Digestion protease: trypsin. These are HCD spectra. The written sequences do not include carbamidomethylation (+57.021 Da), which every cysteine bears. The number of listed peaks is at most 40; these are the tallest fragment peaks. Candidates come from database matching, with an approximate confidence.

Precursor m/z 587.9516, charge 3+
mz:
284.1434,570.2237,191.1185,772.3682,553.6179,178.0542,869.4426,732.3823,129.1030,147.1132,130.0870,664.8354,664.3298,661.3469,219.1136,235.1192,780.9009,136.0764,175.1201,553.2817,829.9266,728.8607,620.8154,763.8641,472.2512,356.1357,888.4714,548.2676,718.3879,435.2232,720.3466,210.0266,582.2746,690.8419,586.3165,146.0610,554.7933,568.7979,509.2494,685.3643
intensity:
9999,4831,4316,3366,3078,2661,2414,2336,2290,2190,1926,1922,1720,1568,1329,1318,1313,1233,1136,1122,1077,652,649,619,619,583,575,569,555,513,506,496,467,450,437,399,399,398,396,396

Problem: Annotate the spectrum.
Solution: 175.1201 y1 +R, 548.2676 y4 +MNQ, 661.3469 y5 +L, 732.3823 y6 +A, 869.4426 y7 +H, 435.2232 y7^2, 620.8154 y11^2, 664.3298 y12^2 +S, 728.8607 y13^2 +E, 772.3682 y14^2 +S, 219.1136 b2 +AF, 720.3466 y13-17^2, 763.8641 y14-17^2, 191.1185 a2, 582.2746 precursor-17^3, 664.8354 y12^2 iso1

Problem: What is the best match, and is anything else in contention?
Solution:
1. AFSESGSNLHALMNQR	0.99